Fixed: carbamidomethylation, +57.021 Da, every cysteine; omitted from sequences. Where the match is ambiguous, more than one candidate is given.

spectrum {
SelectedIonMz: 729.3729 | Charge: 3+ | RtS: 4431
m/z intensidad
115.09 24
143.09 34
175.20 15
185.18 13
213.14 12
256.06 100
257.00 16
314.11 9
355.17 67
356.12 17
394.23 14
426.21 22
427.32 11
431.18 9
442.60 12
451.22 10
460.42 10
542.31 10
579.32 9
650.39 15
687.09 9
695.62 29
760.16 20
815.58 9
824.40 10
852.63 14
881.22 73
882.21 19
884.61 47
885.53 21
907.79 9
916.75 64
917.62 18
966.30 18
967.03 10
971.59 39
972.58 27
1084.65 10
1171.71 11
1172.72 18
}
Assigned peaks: 175.20 y1 | 451.22 y3 | 579.32 y4 | 650.39 y5 | 394.23 y6²⁺ | 971.59 y8 | 1084.65 y9 | 1171.71 y10 | 695.62 y12²⁺ | 824.40 y14²⁺ | 852.63 y15²⁺ | 881.22 y16²⁺ | 916.75 y17²⁺ | 966.30 y18²⁺ | 143.09 b1 | 256.06 b2 | 355.17 b3 | 426.21 b4 | 115.09 a1 | 760.16 y13²⁺ or b15-H2O²⁺ | 884.61 y7 or b9 | 356.12 b3 M+1 | 972.58 y8 M+1
Top candidate: [+43.0058]-VIVAGGQESMSLSPHAQYLR
Probability: 90%
PTMs: carbamylation on the N-terminus | Monoisotopic mass: 2185.0950 Da | Matched intensity: 76% | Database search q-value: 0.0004

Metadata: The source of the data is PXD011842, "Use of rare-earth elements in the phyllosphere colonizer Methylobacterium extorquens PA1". The sample was taken from Methylorubrum extorquens PA1. Proteolysis was carried out with trypsin. Mass spectrometer Orbitrap Fusion, fragmentation HCD. Fragment masses are of low resolution, good to about 0.5 m/z.